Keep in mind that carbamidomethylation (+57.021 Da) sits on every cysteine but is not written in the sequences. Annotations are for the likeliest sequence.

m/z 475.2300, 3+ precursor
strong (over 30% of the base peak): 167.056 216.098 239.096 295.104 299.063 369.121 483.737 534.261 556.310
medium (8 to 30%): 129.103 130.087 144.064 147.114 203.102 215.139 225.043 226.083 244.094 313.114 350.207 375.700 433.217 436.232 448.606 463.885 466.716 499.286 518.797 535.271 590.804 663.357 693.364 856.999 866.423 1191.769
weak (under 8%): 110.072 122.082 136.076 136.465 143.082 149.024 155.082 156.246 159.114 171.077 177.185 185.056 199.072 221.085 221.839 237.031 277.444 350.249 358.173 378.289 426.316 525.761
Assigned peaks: 147.114 (y1 +K) | 499.286 (y5) | 556.310 (y6 +G) | 693.364 (y7 +H) | 375.700 (y8²⁺ +G) | 433.217 (y9²⁺ +N[+0.9840]) | 483.737 (y10²⁺ +T) | 534.261 (y11²⁺ +T) | 590.804 (y12²⁺ +L) | 244.094 (b2 +NE) | 129.103 (y1-H2O) | 130.087 (y1-NH3) | 226.083 (b2-H2O) | 216.098 (a2) | 110.072 (immonium H)
Leading candidate: NELTTN[+0.9840]GHGPPASK - 0.90
Monoisotopic mass: 1422.6739 Da | Error: -4.0 ppm | Backbone bonds with an ion: 9 of 13 | Organism: Homo sapiens

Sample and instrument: The biological source of the sample is Homo sapiens. MS2 fragmentation method: HCD.